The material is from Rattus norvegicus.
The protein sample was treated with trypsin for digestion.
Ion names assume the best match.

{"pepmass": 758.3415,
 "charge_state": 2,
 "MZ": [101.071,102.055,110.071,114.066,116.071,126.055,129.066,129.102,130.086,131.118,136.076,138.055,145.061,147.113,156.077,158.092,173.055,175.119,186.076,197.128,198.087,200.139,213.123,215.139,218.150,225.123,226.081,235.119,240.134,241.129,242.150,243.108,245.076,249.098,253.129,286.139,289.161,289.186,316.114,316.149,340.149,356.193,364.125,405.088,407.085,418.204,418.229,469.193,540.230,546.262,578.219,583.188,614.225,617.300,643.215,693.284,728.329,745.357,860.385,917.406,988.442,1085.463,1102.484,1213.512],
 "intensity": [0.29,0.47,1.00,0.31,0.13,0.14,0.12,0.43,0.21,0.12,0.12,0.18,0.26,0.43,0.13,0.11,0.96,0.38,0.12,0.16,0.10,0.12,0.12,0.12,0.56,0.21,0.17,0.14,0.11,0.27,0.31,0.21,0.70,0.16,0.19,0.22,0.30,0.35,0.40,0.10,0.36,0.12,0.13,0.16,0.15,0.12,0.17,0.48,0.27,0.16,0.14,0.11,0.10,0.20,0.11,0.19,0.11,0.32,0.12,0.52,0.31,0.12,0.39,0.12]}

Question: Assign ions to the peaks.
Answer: y1 +R (175.119) | y2 +N (289.161) | y3 +E (418.204) | y4 +Q (546.262) | y5 +A (617.300) | y6 +Q (745.357) | y7 +D (860.385) | y8 +G (917.406) | y9 +A (988.442) | y10 +N (1102.484) | b1 +(+43.01)-E (173.055) | b2 +I (286.139) | y1-NH3 (158.092) | y6-NH3 (728.329) | y10-NH3 (1085.463) | y11-NH3 (1213.512) | a1 (145.061) | internal NAG (243.108) | internal IQN (356.193) | Q immonium (101.071) | E immonium (102.055)

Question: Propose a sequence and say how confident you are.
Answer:
- (+43.01)-EIQNAGDQAQENR | 90%

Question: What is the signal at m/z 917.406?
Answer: Identity of m/z 917.406: y8 - the last 8 residues (GDQAQENR), charge 1+.

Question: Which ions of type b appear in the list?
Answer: b1 and b2.

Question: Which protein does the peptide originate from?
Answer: Polymeric immunoglobulin receptor (Pigr, P15083), residues 615 to 627.

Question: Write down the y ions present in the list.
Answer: y1, y2, y3, y4, y5, y6, y7, y8, y9 and y10.